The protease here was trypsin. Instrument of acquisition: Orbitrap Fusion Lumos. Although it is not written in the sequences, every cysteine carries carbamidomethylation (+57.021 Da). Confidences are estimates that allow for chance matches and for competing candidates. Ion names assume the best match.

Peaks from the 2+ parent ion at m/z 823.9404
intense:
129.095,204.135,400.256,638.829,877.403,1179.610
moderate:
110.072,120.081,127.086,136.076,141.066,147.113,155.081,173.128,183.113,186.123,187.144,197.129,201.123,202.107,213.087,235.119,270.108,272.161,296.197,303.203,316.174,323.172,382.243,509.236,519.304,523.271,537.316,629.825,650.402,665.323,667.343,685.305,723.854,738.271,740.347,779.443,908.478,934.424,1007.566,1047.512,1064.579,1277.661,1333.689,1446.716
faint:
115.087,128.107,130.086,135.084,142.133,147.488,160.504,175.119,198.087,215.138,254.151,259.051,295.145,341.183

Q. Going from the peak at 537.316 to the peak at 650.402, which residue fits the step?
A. Observed difference: 113.086. Matching residue: leucine or isoleucine (L/I). Residue mass: 113.084.

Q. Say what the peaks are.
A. 147.113 = y1; 204.135 = y2; 303.203 = y3; 400.256 = y4; 537.316 = y5; 650.402 = y6; 779.443 = y7; 908.478 = y8; 1007.566 = y9; 1064.579 = y10; 1179.610 = y11; 638.829 = y12++; 1333.689 = y13; 667.343 = y13++; 201.123 = b2; 130.086 = y1-NH3; 186.123 = y2-H2O; 382.243 = y4-H2O; 629.825 = y12-H2O++; 183.113 = b2-H2O; 296.197 = b3-H2O; 173.128 = a2; 127.086 = int GP-CO; 155.081 = int GP; 187.144 = int TL-CO; 197.129 = int PV; 213.087 = int PN[+0.9840]; 215.138 = int TL; 235.119 = int HP; 254.151 = int PVG; 270.108 = int GPN[+0.9840]; 272.161 = int TLG; 509.236 = int EEIH; 110.072 = immonium H

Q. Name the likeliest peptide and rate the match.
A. VTLGPN[+0.9840]GVEEIHPVGK (very high)

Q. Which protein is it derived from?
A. Malate dehydrogenase (CKM354_000030400, A0A9P3C526, Cercospora kikuchii), residues 298 to 313 (not unique: other genes encoding it, 1).

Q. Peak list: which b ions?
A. b2.

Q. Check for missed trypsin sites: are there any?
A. None.

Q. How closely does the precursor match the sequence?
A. The m/z calculates to 823.9410, so the error is -0.8 ppm.